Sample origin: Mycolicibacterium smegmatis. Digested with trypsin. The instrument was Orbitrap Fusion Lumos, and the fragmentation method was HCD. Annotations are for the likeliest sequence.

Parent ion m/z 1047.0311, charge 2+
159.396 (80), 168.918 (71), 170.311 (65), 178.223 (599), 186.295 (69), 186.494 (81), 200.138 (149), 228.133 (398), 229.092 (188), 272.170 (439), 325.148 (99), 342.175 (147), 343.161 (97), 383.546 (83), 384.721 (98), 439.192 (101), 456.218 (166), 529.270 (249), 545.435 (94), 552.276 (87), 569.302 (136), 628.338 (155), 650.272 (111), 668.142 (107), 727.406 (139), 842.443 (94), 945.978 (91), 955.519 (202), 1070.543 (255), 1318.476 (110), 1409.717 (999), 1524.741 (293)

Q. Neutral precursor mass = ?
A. First m/z − 1.00728, then × 2: 2092.048 Da.

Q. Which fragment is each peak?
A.
* 272.170 = y2 +PR
* 529.270 = y5 +AGE
* 628.338 = y6 +V
* 727.406 = y7 +V
* 955.519 = y9 +LD
* 1070.543 = y10 +D
* 1409.717 = y13 +PEI
* 1524.741 = y14 +D
* 228.133 = b2 +NL
* 342.175 = b3 +N
* 456.218 = b4 +N
* 569.302 = b5 +L
* 325.148 = b3-17
* 439.192 = b4-17
* 552.276 = b5-17
* 200.138 = a2
* 229.092 = internal NN
* 343.161 = internal NLD

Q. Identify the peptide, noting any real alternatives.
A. NLNNLDPEIDLDVVAGEPR 0.99

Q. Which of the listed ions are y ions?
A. y2, y5, y6, y7, y9, y10, y13 and y14.

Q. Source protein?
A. 3-oxoacyl-[acyl-carrier-protein] synthase 2 (MSMEG_4328, A0R0B5), residues 373 to 391.